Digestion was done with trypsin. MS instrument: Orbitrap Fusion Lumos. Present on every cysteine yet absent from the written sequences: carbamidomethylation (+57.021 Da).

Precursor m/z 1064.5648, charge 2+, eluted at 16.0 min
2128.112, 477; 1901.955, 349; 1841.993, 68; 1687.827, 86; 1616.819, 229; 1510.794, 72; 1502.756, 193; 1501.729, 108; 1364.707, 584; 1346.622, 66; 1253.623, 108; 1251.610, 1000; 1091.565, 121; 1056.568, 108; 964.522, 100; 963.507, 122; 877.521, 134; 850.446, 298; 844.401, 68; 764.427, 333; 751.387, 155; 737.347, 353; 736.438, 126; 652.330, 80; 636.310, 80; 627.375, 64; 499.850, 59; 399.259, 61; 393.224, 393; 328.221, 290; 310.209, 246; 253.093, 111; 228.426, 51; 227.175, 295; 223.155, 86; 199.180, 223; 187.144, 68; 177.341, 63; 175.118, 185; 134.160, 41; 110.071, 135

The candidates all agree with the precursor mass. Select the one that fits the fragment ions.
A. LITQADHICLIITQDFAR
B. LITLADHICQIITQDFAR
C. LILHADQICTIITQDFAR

B, i.e. LITLADHICQIITQDFAR.

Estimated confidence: 99%
Interpreted peaks:
m/z 110.071: imm(H)
m/z 175.118: y1+
m/z 199.180: a2+
m/z 227.175: b2+
m/z 253.093: DH internal
m/z 310.209: b3-H2O+
m/z 328.221: b3+
m/z 393.224: y3+
m/z 399.259: ITLA internal
m/z 627.375: b6+
m/z 636.310: y5+
m/z 736.438: a7+
m/z 737.347: y6+
m/z 751.387: y12++
m/z 764.427: b7+
m/z 844.401: y14++
m/z 850.446: y7+
m/z 877.521: b8+
m/z 963.507: y8+
m/z 1091.565: y9+
m/z 1251.610: y10+
m/z 1364.707: y11+
m/z 1501.729: y12+
m/z 1687.827: y14+
m/z 1901.955: y16+
m/z 2128.112: p+